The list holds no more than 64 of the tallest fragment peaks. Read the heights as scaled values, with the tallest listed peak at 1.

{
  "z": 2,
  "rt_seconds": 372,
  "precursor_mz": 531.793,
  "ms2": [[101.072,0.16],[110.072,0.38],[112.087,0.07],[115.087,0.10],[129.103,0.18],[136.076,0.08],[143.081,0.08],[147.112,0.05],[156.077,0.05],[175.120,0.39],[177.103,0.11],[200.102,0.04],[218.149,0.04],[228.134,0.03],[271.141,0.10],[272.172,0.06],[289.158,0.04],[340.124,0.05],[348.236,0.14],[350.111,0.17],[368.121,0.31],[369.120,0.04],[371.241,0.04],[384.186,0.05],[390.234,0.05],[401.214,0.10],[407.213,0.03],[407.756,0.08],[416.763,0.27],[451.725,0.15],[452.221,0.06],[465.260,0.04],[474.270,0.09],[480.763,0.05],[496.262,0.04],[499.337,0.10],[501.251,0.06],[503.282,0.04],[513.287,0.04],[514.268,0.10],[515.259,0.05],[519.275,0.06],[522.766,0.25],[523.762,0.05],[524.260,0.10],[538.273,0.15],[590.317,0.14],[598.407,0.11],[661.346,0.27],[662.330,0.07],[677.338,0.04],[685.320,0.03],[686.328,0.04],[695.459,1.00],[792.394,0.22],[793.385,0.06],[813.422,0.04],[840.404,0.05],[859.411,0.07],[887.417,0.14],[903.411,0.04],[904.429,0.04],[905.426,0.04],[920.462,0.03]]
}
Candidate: DDHPVKVPR (firm)
Mods: none
Molecular formula: C46H75N15O14
Theoretical neutral mass: 1061.5618 Da
Matched intensity: 43%
Bond coverage: 7 of 8
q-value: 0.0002
Protein: RNA polymerase sigma factor (DEACI_2546, A0A8S0XC67)
Position in protein: 105-113
Neutral mass: 1061.571 Da
Peak annotations: 695.46 -> y6; 175.12 -> y1; 110.07 -> Imm-H; 368.12 -> b3; 416.76 -> y7++; 350.11 -> b3-H2O; 348.24 -> y6++; 598.41 -> y5; 499.34 -> y4; 112.09 -> Imm-R-NH3; 272.17 -> y2; 340.12 -> a3; 371.24 -> y3

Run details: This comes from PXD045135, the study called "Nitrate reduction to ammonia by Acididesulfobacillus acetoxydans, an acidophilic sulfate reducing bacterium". Sample organism: Acididesulfobacillus acetoxydans. For digestion, trypsin was used. Instrument: Orbitrap Exploris 480 (fragmentation by HCD).